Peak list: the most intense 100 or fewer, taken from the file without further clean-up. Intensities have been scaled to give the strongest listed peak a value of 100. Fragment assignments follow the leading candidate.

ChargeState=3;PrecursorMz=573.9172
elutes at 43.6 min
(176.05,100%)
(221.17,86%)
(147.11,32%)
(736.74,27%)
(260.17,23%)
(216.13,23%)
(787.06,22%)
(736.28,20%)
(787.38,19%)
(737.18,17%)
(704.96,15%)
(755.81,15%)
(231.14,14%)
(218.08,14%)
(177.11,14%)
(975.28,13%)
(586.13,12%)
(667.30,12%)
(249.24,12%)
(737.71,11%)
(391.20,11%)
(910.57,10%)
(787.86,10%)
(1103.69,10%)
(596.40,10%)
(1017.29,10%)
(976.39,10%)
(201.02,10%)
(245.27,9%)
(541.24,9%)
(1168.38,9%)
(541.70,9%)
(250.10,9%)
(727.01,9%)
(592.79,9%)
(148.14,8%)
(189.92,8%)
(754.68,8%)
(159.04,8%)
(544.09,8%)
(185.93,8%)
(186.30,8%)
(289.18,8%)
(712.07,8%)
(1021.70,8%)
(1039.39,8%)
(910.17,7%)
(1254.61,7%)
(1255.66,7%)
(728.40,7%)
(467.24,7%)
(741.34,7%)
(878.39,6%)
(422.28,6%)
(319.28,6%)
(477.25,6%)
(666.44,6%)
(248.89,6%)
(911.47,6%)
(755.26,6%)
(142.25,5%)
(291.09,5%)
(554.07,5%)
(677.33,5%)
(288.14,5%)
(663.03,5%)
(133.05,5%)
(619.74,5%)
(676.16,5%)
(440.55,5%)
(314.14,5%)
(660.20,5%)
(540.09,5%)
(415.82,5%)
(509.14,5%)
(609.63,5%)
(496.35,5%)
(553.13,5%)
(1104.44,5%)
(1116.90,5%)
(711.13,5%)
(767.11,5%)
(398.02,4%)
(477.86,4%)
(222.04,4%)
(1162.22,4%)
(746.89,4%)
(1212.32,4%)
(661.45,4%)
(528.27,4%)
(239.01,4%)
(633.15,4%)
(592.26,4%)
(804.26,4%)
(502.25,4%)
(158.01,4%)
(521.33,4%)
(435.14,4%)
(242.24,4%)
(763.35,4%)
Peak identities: 147.11 y1, 260.17 y2, 391.20 y3, 667.30 y5, 1039.39 y8, 1254.61 y10, 736.74 y12^2, 787.06 y13^2, 249.24 b2, 553.13 b5, 502.25 y4-H2O, 231.14 b2-H2O, 288.14 b3-H2O, 221.17 a2
Suggested sequence: FTGC[Carbamidomethyl]SKENEM[Oxidation]EMIK
ID confidence: 95%
Next best: FTGC[Carbamidomethyl]SKENEMEM[Oxidation]IK [5%]
The site of the modification is ambiguous.
Modifications: carbamidomethylation on C4 and oxidation on M10
Elemental formula: C70H114N18O26S3
Calculated monoisotopic mass: 1718.7314 Da
From protein: Cholinesterase (Bche, Q03311)
Position in protein: 278-291
Precursor neutral mass: 1718.730 Da

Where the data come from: Species: Mus musculus. Peptides were generated by digestion with trypsin. Fragment tolerance: 0.5 m/z.